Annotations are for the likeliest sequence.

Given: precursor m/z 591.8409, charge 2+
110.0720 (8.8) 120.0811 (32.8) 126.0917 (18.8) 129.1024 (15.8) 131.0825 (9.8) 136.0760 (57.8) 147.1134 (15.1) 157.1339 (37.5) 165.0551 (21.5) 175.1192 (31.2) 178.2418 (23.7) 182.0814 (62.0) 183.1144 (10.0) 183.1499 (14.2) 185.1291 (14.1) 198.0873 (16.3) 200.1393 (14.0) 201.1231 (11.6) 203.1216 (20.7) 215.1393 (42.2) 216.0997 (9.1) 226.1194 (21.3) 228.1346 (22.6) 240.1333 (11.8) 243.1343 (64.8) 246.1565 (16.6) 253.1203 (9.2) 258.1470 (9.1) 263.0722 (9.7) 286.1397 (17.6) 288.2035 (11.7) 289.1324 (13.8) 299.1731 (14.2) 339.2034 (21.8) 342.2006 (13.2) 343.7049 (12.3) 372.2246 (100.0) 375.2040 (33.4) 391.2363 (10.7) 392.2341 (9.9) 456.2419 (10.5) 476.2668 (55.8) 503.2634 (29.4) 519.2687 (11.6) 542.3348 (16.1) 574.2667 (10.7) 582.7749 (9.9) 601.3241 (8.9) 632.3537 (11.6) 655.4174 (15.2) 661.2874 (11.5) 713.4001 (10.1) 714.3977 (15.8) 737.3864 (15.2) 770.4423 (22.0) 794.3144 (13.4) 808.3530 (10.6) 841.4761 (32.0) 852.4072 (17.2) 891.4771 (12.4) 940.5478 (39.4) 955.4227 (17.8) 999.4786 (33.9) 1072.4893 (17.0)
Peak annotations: 147.11 [y1 +K] | 372.22 [y3 +PQ] | 542.33 [y5 +GI] | 655.42 [y6 +I] | 770.44 [y7 +D] | 841.48 [y8 +A] | 940.55 [y9 +V] | 243.13 [b2 +LE] | 342.20 [b3 +V] | 129.10 [y1-H2O] | 258.15 [y2-NH3] | 215.14 [a2] | 286.14 [internal VAD] | 339.20 [internal IPQ]
Putative peptide: LEVADIGIPQK (prob. 0.99)
Chemical formula: C53H91N13O17 | Mass error: +1.4 ppm | Explained intensity: 31% | Order taken from the database: L1-E2, G7-I8, P9-Q10

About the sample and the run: Sample origin: Moorella thermoacetica ATCC 39073. Protein cleavage by trypsin. Data were collected with HCD fragmentation on Orbitrap Fusion Lumos.